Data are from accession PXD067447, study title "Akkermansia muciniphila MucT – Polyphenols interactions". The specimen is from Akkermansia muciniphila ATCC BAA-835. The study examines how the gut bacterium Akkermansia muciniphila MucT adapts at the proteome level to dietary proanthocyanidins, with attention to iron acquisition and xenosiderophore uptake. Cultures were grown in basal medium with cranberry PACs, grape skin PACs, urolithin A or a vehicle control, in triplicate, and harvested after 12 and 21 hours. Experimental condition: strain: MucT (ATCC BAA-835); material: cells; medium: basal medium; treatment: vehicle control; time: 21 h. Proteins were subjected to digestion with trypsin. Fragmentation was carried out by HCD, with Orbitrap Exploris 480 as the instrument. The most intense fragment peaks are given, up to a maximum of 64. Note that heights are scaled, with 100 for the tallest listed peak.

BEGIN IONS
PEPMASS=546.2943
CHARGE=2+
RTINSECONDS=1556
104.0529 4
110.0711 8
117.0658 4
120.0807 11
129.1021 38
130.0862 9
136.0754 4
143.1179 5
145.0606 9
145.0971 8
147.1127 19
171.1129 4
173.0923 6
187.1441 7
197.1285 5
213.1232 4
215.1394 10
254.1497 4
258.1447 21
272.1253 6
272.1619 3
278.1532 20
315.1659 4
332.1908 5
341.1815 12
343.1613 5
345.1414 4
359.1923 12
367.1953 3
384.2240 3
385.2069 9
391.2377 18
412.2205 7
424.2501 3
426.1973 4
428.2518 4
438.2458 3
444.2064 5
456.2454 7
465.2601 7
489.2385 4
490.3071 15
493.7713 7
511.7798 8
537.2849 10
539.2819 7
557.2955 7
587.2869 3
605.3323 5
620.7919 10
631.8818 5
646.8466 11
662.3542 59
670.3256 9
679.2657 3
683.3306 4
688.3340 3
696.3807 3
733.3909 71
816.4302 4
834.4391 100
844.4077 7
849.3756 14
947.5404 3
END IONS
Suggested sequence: SGLTAGDVLMK [99%]
Monoisotopic mass: 1090.5692 Da
Mass error: +4.4 ppm
Intensity explained: 76%
Species: Akkermansia muciniphila
Measured neutral mass: 1090.574 Da
Stretches of unproven order: S1-G2
Fragment assignments:
147.1127: y1
278.1532: y2
391.2377: y3
490.3071: y4
605.3323: y5
662.3542: y6
733.3909: y7
367.1953: y7^2
834.4391: y8
145.0606: b2
258.1447: b3
359.1923: b4
129.1021: y1-H2O
130.0862: y1-NH3
816.4302: y8-H2O
465.2601: y9-H2O^2
493.7713: y10-H2O^2
341.1815: b4-H2O
412.2205: b5-H2O
683.3306: b8-H2O
117.0658: a2
537.2849: prec-H2O^2
143.1179: GL-CO internal
145.0971: TA-CO internal
171.1129: GL internal
173.0923: TA internal
187.1441: LT-CO internal
197.1285: LT-H2O internal
215.1394: LT internal
254.1497: GLT-H2O internal
272.1253: GDV internal
272.1619: GLT internal
343.1613: AGDV internal
345.1414: TAGD internal
385.2069: GDVL internal
104.0529: Imm-M